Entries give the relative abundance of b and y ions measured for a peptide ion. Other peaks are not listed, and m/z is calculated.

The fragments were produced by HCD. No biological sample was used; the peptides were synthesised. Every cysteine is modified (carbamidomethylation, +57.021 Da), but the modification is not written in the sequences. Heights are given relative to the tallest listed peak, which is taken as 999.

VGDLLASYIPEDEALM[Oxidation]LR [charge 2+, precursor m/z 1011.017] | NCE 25
157.097	1	b2+
175.119	15	y1+
272.124	54	b3+
288.203	16	y2+
385.208	62	b4+
435.238	18	y3+
498.292	116	b5+
545.266	6	y9++
548.323	21	y4+
569.329	133	b6+
601.808	2	y10++
619.360	17	y5+
656.361	52	b7+
748.402	37	y6+
762.374	2	y13++
818.916	8	y14++
819.425	192	b8+
863.429	16	y7+
932.509	213	b9+
961.482	2	y17++
992.472	13	y8+
1089.525	999	y9+
1158.604	2	b11+
1202.609	240	y10+
1273.631	2	b12+
1365.672	112	y11+
1402.674	2	b13+
1452.704	174	y12+
1473.711	2	b14+
1523.741	146	y13+
1586.795	2	b15+
1636.825	22	y14+
1733.830	2	b16+

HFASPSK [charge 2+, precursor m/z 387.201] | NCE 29
147.113	584	y1+
234.145	310	y2+
285.135	999	b2+
314.148	12	b6++
331.198	969	y3+
356.172	205	b3+
418.230	308	y4+
443.204	919	b4+
489.267	359	y5+
540.257	18	b5+
627.289	110	b6+
636.335	667	y6+

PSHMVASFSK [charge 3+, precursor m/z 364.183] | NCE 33
147.113	340	y1+
161.579	59	b3++
185.092	11	b2+
191.110	8	y3++
227.099	97	b4++
234.145	859	y2+
234.626	7	y4++
276.634	77	b5++
312.152	39	b6++
322.151	999	b3+
355.668	9	b7++
381.213	343	y3+
453.191	438	b4+
453.729	40	y8++
468.245	398	y4+
497.245	30	y9++
539.282	499	y5+
552.260	91	b5+
623.297	49	b6+
638.351	128	y6+
710.329	43	b7+
769.391	79	y7+

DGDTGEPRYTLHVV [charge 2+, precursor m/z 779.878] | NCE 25
118.086	5	y1+
217.155	41	y2+
288.083	13	b3+
354.214	96	y3+
389.130	21	b4+
446.152	7	b5+
467.298	8	y4+
492.785	30	y8++
546.733	9	b10++
575.194	43	b6+
585.817	13	y10++
603.275	7	b11++
636.341	153	y11++
671.805	999	b12++
693.854	11	y12++
721.339	637	b13++
722.365	140	y13++
828.348	8	b8+
984.562	80	y8+
1092.459	21	b10+
1170.627	18	y10+
1205.543	212	b11+
1342.602	27	b12+

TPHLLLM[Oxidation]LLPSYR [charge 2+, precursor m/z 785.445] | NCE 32
175.119	150	y1+
199.108	78	b2+
336.167	448	b3+
338.182	35	y2+
425.214	32	y3+
449.251	276	b4+
522.267	916	y4+
562.335	162	b5+
635.351	278	y5+
675.419	76	b6+
686.394	999	y11++
734.921	89	y12++
748.435	352	y6+
822.454	62	b7+
895.471	306	y7+
935.538	78	b8+
1008.555	518	y8+
1048.622	70	b9+
1121.639	776	y9+
1234.723	364	y10+
1371.782	117	y11+

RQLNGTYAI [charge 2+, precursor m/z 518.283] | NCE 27
132.102	368	y1+
203.139	361	y2+
335.685	49	b6++
366.202	34	y3+
398.251	25	b3+
417.217	27	b7++
452.735	32	b8++
512.294	53	b4+
569.315	70	b5+
670.363	524	b6+
833.426	999	b7+
904.464	687	b8+

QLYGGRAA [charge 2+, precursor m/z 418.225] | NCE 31
242.150	28	b2+
297.653	45	y6++
373.701	39	b7++
374.215	115	y4+
431.236	962	y5+
594.299	999	y6+
707.383	99	y7+

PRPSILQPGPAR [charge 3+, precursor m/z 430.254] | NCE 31
175.119	80	y1+
249.145	202	y5++
254.161	47	b2+
276.169	28	b5++
332.711	85	b6++
343.209	67	y3+
396.740	54	b7++
400.230	138	y4+
438.246	68	b4+
497.283	999	y5+
551.330	426	b5+
625.342	42	y6+
664.414	356	b6+
792.473	88	b7+